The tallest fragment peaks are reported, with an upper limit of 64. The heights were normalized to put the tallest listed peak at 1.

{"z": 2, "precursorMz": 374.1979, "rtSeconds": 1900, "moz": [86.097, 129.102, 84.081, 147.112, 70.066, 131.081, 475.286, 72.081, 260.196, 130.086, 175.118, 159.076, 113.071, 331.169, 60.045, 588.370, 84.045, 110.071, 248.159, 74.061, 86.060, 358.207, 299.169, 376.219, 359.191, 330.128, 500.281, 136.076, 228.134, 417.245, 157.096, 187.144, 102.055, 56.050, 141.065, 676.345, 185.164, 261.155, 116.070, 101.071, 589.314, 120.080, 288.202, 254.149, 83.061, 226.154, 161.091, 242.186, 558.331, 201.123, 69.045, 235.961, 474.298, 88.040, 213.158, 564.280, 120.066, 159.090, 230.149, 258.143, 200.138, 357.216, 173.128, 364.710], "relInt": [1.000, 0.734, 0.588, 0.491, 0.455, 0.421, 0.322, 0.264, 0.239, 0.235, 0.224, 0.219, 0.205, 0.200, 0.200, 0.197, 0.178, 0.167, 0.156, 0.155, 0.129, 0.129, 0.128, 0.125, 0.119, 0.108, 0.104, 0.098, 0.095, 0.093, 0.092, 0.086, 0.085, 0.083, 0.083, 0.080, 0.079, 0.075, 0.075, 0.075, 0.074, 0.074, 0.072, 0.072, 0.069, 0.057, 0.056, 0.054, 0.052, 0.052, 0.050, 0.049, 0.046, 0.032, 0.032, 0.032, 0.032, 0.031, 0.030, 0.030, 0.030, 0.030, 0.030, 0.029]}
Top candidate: ASDVDIK (98%)
Modifications: none; Chemical formula: C31H54N8O13; Monoisotopic mass: 746.3810 Da; Cleavages seen: 5 of 6; Protein: AHNAK nucleoprotein (AHNAK, A0A5F7ZZ82); Protein positions: 1571-1577; Observed mass: 746.381 Da
Fragment assignments:
147.112	y1+
260.196	y2+
474.298	y4+
589.314	y5+
676.345	y6+
159.076	b2+
129.102	y1-H2O+
130.086	y1-NH3+
242.186	y2-H2O+
357.216	y3-H2O+
141.065	b2-H2O+
131.081	a2+
330.128	internal-DVD
60.045	imm. S
72.081	imm. V
84.081	imm. K-NH3
86.097	imm. L/I
88.040	imm. D

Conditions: Organisms in this study: Macaca mulatta and Rattus norvegicus. The protease here was trypsin. Instrument = Q Exactive.